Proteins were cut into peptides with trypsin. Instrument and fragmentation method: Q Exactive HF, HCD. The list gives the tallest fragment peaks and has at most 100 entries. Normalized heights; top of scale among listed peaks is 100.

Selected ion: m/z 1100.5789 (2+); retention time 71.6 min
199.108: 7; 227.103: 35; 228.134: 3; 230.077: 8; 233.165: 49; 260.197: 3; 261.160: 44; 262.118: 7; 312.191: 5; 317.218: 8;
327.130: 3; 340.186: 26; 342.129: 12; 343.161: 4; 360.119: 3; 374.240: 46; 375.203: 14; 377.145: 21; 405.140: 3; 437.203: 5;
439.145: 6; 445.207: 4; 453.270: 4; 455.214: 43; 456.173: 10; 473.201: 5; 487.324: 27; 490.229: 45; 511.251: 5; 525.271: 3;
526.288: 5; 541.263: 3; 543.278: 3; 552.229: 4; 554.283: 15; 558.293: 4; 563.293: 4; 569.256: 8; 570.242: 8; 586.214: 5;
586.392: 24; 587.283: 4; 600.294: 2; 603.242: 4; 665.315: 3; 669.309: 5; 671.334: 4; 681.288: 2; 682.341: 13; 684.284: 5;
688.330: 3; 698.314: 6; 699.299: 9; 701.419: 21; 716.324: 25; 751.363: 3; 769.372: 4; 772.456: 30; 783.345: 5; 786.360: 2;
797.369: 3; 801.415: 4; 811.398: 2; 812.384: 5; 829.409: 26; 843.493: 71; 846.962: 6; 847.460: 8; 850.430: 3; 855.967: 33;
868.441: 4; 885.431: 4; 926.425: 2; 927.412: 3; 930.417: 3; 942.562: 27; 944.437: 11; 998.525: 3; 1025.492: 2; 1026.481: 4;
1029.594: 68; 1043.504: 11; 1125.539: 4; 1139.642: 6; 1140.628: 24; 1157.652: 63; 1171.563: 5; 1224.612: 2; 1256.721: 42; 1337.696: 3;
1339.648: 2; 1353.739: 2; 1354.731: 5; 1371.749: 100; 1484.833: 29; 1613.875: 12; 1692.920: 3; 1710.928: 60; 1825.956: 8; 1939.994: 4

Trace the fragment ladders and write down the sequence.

Converting the precursor at m/z 1100.5789 (2+) to neutral mass gives 2199.143 Da.

In the y series, reading runs from the C-terminus and begins at water plus a proton (19.018):
y2 260.197: +241.179 = tentatively K + L/I, order unknown
y3 317.218: +57.021 = G
y4 374.240: +57.022 = G
y5 487.324: +113.084 = L/I
y6 586.392: +99.068 = V
y7 701.419: +115.027 = D
y8 772.456: +71.037 = A
y9 843.493: +71.037 = A
y10 942.562: +99.069 = V
y11 1029.594: +87.032 = S
y12 1157.652: +128.058 = Q
y13 1256.721: +99.069 = V
y14 1371.749: +115.028 = D
y15 1484.833: +113.084 = L/I
y16 1613.875: +129.042 = E
y17 1710.928: +97.053 = P
y18 1825.956: +115.028 = D
y19 1939.994: +114.038 = N
Subtract the last y ion from the whole peptide (MH+): 260.16 = tentatively F + L/I, order unknown

b ions read from the N-terminal end; the starting point is a proton (1.007):
b2 261.160: +260.153 = tentatively F + L/I, order unknown
b3 375.203: +114.043 = N
b4 490.229: +115.026 = D
b5 587.283: +97.054 = P
b6 716.324: +129.041 = E
b7 829.409: +113.085 = L/I
b8 944.437: +115.028 = D
b9 1043.504: +99.067 = V
b10 1171.563: +128.059 = Q

Sequence with mass gaps: [gap 260.153]NDPELDVQSVAADVLGG[gap 241.179]. L = Leu or Ile.

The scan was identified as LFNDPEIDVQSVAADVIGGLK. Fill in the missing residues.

LF accounts for the 260.153 gap (calc. 260.152).
LK accounts for the 241.179 gap (calc. 241.179).
Peptide mass: 2199.142 Da (calculated).

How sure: confident, 99%
Ions assigned: 199.108 int PE-CO | 227.103 int PE | 228.134 int VQ | 230.077 int ND | 233.165 a2 | 260.197 y2 | 261.160 b2 | 262.118 int FN | 317.218 y3 | 327.130 int NDP | 340.186 int PEI | 342.129 int DPE | 343.161 int DVQ | 374.240 y4 | 375.203 b3 | 377.145 int FND | 455.214 int DPEI | 456.173 int NDPE | 473.201 b4-NH3 | 487.324 y5 | 490.229 b4 | 554.283 int PEIDV | 586.392 y6 | 587.283 b5 | 682.341 int PEIDVQ | 688.330 a6 | 698.314 b6-H2O | 699.299 b6-NH3 | 701.419 y7 | 716.324 b6 | 772.456 y8 | 801.415 a7 | 811.398 b7-H2O | 812.384 b7-NH3 | 829.409 b7 | 843.493 y9 | 846.962 y17-H2O 2+ | 847.460 y17-NH3 2+ | 855.967 y17 2+ | 926.425 b8-H2O | 927.412 b8-NH3 | 942.562 y10 | 944.437 b8 | 1025.492 b9-H2O | 1026.481 b9-NH3 | 1029.594 y11 | 1043.504 b9 | 1139.642 y12-H2O | 1140.628 y12-NH3 | 1157.652 y12 | 1171.563 b10 | 1256.721 y13 | 1339.648 b12-H2O | 1353.739 y14-H2O | 1354.731 y14-NH3 | 1371.749 y14 | 1484.833 y15 | 1613.875 y16 | 1692.920 y17-H2O | 1710.928 y17 | 1825.956 y18 | 1939.994 y19